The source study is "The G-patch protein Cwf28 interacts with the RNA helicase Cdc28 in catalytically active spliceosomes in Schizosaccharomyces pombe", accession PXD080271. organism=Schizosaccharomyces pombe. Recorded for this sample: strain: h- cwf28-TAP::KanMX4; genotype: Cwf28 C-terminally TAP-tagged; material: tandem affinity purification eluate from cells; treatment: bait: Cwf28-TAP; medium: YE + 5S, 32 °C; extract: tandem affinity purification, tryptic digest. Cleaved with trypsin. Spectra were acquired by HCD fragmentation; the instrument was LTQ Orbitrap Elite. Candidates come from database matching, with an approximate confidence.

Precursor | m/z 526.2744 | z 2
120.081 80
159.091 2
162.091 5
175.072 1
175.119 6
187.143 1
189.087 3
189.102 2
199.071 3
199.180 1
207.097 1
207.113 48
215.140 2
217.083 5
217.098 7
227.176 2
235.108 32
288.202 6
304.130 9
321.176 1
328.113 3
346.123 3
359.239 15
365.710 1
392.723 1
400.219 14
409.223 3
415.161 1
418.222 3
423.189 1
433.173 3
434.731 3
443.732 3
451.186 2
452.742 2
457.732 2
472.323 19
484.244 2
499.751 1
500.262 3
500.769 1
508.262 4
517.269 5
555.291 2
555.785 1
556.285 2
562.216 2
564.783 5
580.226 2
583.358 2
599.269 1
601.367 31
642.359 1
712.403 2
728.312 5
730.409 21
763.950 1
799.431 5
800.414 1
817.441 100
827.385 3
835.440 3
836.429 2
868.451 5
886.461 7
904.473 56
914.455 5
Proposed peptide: FSSEELALR
P(correct): 99%
Other possibilities: none close
Modified residues: none | Mass error: -0.3 ppm | Share of listed intensity explained: 87% | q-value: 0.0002 | From protein: Pre-mRNA-splicing factor ATP-dependent RNA helicase-like protein cdc28 (cdc28, Q10752) | Organism: Schizosaccharomyces pombe | Observed mass: 1050.534 Da | Stretches of unproven order: none
What each peak is:
- 120.081: F immonium
- 175.072: SS internal
- 175.119: y1
- 189.087: SE-CO internal
- 199.071: SE-H2O internal
- 207.113: a2
- 217.083: SE internal
- 217.098: b2-H2O
- 235.108: b2
- 288.202: y2
- 304.130: b3-H2O
- 328.113: SEE-H2O internal
- 346.123: SEE internal
- 359.239: y3
- 365.710: y6^2
- 400.219: y7-H2O^2
- 409.223: y7^2
- 423.189: a4
- 433.173: b4-H2O
- 443.732: y8-H2O^2
- 451.186: b4
- 452.742: y8^2
- 472.323: y4
- 517.269: prec-H2O^2
- 562.216: b5-H2O
- 580.226: b5
- 583.358: y5-H2O
- 601.367: y5
- 712.403: y6-H2O
- 730.409: y6
- 799.431: y7-H2O
- 800.414: y7-NH3
- 817.441: y7
- 886.461: y8-H2O
- 904.473: y8